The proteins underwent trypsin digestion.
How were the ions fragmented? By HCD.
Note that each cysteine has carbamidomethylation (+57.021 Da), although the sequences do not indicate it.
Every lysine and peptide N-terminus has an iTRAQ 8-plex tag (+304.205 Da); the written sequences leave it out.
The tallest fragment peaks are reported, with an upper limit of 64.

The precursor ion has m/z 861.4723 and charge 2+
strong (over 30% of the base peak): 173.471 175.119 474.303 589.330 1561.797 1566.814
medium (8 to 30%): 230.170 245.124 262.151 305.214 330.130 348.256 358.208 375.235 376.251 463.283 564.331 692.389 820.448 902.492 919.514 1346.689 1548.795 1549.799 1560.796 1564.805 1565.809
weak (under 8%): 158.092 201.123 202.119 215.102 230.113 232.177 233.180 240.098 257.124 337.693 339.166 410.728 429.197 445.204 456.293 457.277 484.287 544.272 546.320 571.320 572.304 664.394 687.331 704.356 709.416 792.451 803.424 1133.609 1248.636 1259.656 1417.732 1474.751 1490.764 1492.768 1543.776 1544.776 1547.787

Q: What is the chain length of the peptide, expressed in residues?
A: A total of 13 residues.

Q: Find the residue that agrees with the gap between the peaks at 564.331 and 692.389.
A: Gap of 128.058 observed, consistent with residue mass 128.059 for glutamine (Q).

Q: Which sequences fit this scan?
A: ASTQQVVDDVLSR 99%

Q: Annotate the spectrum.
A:
158.092 y1-NH3
175.119 y1
201.123 int(LS)
202.119 int(TQ-CO)
215.102 int(VD)
230.113 int(TQ)
245.124 y2-NH3
257.124 int(QQ)
262.151 y2
305.214 whole tag
330.130 int(VDD)
348.256 a1
358.208 y3-NH3
375.235 y3
376.251 b1
429.197 int(VVDD)
445.204 int(STQQ)
456.293 y4-H2O
457.277 y4-NH3
463.283 b2
474.303 y4
546.320 b3-H2O
564.331 b3
571.320 y5-H2O
572.304 y5-NH3
589.330 y5
664.394 a4
687.331 y6-NH3
692.389 b4
704.356 y6
792.451 a5
803.424 y7
820.448 b5
902.492 y8
919.514 b6
1133.609 b8
1248.636 b9
1259.656 y11
1346.689 y12

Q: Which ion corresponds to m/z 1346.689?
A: At m/z 1346.689 the ion is y12, which denotes the last 12 residues (STQQVVDDVLSR), charge 1+.

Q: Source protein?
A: Homoisocitrate dehydrogenase, mitochondrial (LYS12, P40495), residues 358 to 370.